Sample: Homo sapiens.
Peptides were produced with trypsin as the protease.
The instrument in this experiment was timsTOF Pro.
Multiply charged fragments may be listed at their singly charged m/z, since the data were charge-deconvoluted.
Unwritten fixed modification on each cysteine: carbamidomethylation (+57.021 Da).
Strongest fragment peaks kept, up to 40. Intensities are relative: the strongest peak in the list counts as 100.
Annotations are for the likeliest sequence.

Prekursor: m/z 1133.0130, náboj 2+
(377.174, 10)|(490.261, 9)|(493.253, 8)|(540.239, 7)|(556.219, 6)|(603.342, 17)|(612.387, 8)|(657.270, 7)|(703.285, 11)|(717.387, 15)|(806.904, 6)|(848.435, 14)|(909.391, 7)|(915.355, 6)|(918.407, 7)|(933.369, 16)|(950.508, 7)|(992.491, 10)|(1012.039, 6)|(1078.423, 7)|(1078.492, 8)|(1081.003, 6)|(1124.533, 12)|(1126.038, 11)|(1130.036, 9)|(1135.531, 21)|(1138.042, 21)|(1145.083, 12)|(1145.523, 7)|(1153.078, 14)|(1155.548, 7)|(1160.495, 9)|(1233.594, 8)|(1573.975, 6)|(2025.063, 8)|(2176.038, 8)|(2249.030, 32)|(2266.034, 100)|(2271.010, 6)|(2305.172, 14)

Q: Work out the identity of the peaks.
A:
y3 +N(deam)SR 377.17
y4 +L 490.26
y5 +L 603.34
y6 +N 717.39
y7 +M 848.44
y10 +QEQ 1233.59
b6 703.29
b8 +TE 933.37
b10 +VQ 1160.50
b5-H2O 556.22
b8-H2O 915.36

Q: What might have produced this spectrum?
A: LSEDEETEVQEQMNLLN(deam)SR [90%]

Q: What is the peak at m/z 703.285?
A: The peak at m/z 703.285 belongs to b6, i.e. the first 6 residues (LSEDEE), charge 1+.

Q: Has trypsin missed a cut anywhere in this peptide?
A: None present.

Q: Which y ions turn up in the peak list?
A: y3, y4, y5, y6, y7 and y10.

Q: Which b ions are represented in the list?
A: b6, b8 and b10.